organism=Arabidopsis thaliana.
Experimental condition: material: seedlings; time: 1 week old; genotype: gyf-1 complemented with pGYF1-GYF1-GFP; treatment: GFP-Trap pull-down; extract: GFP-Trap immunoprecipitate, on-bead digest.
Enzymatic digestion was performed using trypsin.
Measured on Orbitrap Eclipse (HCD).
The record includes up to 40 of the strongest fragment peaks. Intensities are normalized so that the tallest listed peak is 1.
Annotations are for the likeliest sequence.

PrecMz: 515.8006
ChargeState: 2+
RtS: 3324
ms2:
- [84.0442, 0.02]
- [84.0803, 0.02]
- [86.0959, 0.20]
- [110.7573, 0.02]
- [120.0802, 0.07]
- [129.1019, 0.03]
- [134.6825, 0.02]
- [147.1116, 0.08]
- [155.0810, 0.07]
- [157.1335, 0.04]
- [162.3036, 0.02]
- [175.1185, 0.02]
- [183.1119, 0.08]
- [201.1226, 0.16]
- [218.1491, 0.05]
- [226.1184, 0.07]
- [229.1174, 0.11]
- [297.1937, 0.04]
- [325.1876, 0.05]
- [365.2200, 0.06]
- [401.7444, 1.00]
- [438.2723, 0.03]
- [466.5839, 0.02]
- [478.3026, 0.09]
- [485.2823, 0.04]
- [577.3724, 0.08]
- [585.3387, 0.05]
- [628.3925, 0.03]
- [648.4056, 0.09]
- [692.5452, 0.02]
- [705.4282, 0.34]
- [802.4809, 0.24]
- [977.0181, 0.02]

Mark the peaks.
y1+ at 147.1116, y2+ at 218.1491, y3+ at 365.2200, y4+ at 478.3026, y5+ at 577.3724, y6+ at 648.4056, y7+ at 705.4282, y8+ at 802.4809, y8++ at 401.7444, b2+ at 229.1174, y1-H2O+ at 129.1019, a2+ at 201.1226, PG internal at 155.0810, PGA internal at 226.1184, PGAV internal at 325.1876, PGAVL internal at 438.2723, PGAVLF internal at 585.3387, K-NH3 immonium at 84.0803, L/I immonium at 86.0959, F immonium at 120.0802

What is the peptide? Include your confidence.
LDPGAVLFAK
How sure: almost certain, 99%

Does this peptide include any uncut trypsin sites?
No.

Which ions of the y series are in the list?
y1, y2, y3, y4, y5, y6, y7 and y8.